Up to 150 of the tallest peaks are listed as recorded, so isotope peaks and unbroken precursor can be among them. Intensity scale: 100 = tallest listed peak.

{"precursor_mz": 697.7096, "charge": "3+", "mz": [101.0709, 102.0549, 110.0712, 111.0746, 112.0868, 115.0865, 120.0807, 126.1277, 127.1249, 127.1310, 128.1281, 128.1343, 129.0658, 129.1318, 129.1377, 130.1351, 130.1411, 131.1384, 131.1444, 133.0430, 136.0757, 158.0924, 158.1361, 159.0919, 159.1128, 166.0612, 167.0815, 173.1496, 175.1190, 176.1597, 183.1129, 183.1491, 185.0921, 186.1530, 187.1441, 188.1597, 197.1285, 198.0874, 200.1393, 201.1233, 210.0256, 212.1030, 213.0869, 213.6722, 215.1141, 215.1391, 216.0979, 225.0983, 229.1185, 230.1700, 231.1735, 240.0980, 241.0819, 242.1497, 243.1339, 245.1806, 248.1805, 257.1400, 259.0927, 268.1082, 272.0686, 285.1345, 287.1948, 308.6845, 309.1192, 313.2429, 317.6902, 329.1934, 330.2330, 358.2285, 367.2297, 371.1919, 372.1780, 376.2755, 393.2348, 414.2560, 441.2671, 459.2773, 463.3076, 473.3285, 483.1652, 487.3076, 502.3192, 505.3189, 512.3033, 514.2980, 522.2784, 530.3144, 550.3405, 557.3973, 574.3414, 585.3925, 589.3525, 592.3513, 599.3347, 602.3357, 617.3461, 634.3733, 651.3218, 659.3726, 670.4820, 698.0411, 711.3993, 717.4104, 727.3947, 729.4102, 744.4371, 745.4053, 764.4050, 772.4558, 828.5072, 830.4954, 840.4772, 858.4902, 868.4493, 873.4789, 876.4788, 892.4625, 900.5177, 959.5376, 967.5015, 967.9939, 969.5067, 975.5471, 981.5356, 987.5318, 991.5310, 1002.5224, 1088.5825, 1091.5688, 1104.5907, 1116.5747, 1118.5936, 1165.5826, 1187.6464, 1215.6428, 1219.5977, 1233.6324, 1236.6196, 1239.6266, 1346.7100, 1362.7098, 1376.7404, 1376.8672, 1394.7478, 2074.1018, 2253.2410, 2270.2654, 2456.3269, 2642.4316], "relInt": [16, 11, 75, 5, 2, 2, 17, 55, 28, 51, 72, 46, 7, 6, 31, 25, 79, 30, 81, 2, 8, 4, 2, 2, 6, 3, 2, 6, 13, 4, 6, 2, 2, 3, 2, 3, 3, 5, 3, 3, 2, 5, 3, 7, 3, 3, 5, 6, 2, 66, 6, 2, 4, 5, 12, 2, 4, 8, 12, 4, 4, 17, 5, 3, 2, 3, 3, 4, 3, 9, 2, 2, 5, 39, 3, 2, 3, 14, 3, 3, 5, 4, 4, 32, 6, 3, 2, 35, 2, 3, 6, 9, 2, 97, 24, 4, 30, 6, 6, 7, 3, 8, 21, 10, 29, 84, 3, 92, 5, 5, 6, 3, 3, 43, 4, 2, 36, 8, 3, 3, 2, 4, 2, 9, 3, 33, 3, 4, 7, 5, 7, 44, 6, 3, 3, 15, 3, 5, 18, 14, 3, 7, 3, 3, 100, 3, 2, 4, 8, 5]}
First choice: [TMT6plex]-GATASQLEEVFHSEK[TMT6plex]
How sure: 0.99
PTMs: a TMT 6/10/11-plex tag on the N-terminus and a TMT 6/10/11-plex tag on K15; Elemental formula: C86[13C]8H149N21[15N]2O30; Bond coverage: 14 of 14; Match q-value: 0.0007; Source protein: Serpin B13 (SERPINB13, Q9UIV8); Precursor neutral mass: 2090.107 Da
Annotation: 592.3513 -> y3, 745.4053 -> b6, 729.4102 -> y4, 131.1444 -> tag reporter, 130.1411 -> tag reporter, 110.0712 -> Imm-H, 128.1281 -> tag reporter, 230.1700 -> tag ion, 126.1277 -> tag reporter, 127.1310 -> tag reporter, 128.1343 -> tag reporter, 1116.5747 -> b9, 858.4902 -> b7, 376.2755 -> y1, 876.4788 -> y5, 530.3144 -> b4, 987.5318 -> b8, 505.3189 -> y2, 129.1377 -> tag reporter, 131.1384 -> tag reporter, 617.3461 -> b5, 727.3947 -> b6-18, 127.1249 -> tag reporter, 130.1351 -> tag reporter, 599.3347 -> b5-18, 711.3993 -> y4-18, 285.1345 -> internal FH, 120.0807 -> Imm-F, 101.0709 -> Imm-Q, 1215.6428 -> b10, 459.2773 -> b3, 259.0927 -> internal EE, 243.1339 -> internal LE, 102.0549 -> Imm-E, 717.4104 -> a6, 975.5471 -> y6, 358.2285 -> b2, 257.1400 -> internal FH-28, 1362.7098 -> b11, 1088.5825 -> a9, 1104.5907 -> y7, 225.0983 -> internal HS, 129.1318 -> tag reporter, 574.3414 -> y3-18, 512.3033 -> b4-18, 231.1735 -> tag ion+i, 198.0874 -> internal SQ-18, 287.1948 -> b1, 372.1780 -> internal LEE, 216.0979 -> internal SQ, 111.0746 -> Imm-H+i, 1233.6324 -> y8, 242.1497 -> internal QL, 241.0819 -> internal EE-18, 487.3076 -> y2-18, 502.3192 -> a4, 441.2671 -> b3-18, 215.1391 -> internal LE-28, 201.1233 -> internal EV-28, 959.5376 -> a8, 1187.6464 -> a10, 330.2330 -> a2, 830.4954 -> a7, 1346.7100 -> y9, 840.4772 -> b7-18, 229.1185 -> internal EV, 371.1919 -> internal QLE, 589.3525 -> a5

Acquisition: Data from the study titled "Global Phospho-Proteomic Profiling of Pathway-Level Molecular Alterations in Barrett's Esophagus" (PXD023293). The sample originates from Homo sapiens. Sample conditions: material: esophageal biopsy; multiplexed: Barrett's esophagus, paired adjacent normal and non-Barrett's control biopsies. Enzymatic digestion was performed using trypsin. The peptides were measured on Q Exactive HF-X. Fragment peaks have been charge-reduced to 1+ wherever their charge could be determined.